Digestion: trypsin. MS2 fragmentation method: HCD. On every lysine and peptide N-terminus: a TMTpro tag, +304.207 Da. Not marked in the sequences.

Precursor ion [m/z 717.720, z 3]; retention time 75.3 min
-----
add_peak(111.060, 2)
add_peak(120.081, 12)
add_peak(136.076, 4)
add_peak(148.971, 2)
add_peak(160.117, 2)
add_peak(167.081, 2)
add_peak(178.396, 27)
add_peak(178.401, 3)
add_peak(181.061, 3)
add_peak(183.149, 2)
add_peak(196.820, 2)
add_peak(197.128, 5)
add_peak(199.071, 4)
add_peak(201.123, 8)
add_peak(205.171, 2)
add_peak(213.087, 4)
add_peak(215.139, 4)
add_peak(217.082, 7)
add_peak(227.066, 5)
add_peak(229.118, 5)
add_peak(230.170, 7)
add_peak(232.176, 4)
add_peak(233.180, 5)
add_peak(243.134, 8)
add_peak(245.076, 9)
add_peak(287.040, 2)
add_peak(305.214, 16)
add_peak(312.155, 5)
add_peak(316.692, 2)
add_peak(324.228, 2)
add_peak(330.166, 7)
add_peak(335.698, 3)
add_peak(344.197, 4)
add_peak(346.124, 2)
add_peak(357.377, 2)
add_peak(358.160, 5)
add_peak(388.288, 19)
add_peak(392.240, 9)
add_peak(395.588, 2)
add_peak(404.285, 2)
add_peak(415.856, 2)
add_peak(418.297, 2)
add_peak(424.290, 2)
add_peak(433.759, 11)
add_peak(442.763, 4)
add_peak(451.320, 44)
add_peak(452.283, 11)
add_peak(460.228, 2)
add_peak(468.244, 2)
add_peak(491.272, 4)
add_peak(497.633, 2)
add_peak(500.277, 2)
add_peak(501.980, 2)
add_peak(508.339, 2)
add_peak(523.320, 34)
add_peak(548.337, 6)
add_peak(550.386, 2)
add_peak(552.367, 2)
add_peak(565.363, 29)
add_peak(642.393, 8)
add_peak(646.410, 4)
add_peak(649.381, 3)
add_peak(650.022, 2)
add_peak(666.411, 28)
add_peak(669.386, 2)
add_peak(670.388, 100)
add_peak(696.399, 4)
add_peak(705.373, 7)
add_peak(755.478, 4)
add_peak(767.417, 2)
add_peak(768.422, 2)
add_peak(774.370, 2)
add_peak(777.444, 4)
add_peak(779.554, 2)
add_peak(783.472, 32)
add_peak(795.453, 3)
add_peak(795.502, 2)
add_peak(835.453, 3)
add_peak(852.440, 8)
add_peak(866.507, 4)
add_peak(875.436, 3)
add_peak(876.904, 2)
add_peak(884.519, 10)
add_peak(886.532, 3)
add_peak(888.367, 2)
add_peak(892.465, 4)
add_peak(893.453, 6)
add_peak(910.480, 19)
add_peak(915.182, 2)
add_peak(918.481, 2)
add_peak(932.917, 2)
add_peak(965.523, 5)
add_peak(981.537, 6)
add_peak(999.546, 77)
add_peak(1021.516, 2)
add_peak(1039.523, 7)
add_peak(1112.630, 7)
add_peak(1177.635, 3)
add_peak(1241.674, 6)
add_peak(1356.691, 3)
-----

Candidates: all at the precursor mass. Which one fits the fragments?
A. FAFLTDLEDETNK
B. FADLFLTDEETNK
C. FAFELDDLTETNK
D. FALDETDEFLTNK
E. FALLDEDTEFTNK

Candidate A: FAFLTDLEDETNK. The number of matched b and y ions is 15 for A, 9 for B, 8 for C, 6 for D and 5 for E.

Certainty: 99%
Fragment annotation: immonium F 120.081; int. LT-H2O 197.128; int. TD-H2O 199.071; int. DL-CO 201.123; int. LT 215.139; int. TD 217.082; int. ED-H2O 227.066; int. DL 229.118; int. LE 243.134; int. ED 245.076; whole tag 305.214; int. LTD-H2O 312.155; int. LTD 330.166; int. DET 346.124; int. DLE 358.160; a1 424.290; y1 451.320; b1 452.283; b2 523.320; y2-NH3 548.337; y2 565.363; a3 642.393; y3-NH3 649.381; y3 666.411; b3 670.388; a4 755.478; y4-H2O 777.444; b4 783.472; y4 795.453; b5-H2O 866.507; b5 884.519; y5-H2O 892.465; y5-NH3 893.453; y5 910.480; b6-H2O 981.537; b6 999.546; y6-H2O 1021.516; y6 1039.523; b7 1112.630; b8 1241.674; b9 1356.691